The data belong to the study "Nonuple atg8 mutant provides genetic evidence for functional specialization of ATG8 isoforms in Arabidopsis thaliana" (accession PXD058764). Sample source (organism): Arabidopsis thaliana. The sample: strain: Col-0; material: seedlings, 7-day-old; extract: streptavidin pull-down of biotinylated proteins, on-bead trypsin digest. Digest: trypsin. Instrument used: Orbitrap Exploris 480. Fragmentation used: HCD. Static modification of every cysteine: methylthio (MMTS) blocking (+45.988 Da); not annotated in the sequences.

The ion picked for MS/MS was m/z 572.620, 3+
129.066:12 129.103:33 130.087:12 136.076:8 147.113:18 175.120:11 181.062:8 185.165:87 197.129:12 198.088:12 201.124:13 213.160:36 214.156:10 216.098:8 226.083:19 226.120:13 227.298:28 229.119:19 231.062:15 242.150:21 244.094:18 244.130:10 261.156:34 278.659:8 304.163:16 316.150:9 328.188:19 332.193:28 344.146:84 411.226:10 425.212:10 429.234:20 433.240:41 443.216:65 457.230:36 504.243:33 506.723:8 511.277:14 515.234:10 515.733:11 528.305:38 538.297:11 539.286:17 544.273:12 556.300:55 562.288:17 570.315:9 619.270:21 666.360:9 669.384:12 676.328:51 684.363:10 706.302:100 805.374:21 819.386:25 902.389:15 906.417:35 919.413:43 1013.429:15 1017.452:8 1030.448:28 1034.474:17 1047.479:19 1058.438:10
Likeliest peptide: VLDDLIQNENETANK
Reliability: almost certain, 99%
Other contenders: none
Modified residues: none | Chemical formula: C71H118N20O29 | Monoisotopic mass: 1714.8374 Da | Explained intensity: 65% | Cleavages seen: 13 of 14 | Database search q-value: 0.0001 | Observed mass: 1714.838 Da
Fragment ions: {"147.113": "y1", "261.156": "y2", "332.193": "y3", "433.240": "y4", "562.288": "y5", "676.328": "y6", "805.374": "y7", "919.413": "y8", "1047.479": "y9", "213.160": "b2", "328.188": "b3", "443.216": "b4", "556.300": "b5", "669.384": "b6", "129.103": "y1-H2O", "130.087": "y1-NH3", "244.130": "y2-NH3", "544.273": "y5-H2O", "902.389": "y8-NH3", "1030.448": "y9-NH3", "515.234": "y9-H2O²⁺", "515.733": "y9-NH3²⁺", "185.165": "a2", "528.305": "a5", "201.124": "int(LD-CO)", "214.156": "int(IQ-CO)", "216.098": "int(NE-CO)", "226.083": "int(NE-H2O)", "229.119": "int(LD)", "231.062": "int(DD)", "242.150": "int(IQ)", "244.094": "int(NE)", "344.146": "int(LDD)", "457.230": "int(LDDL)"}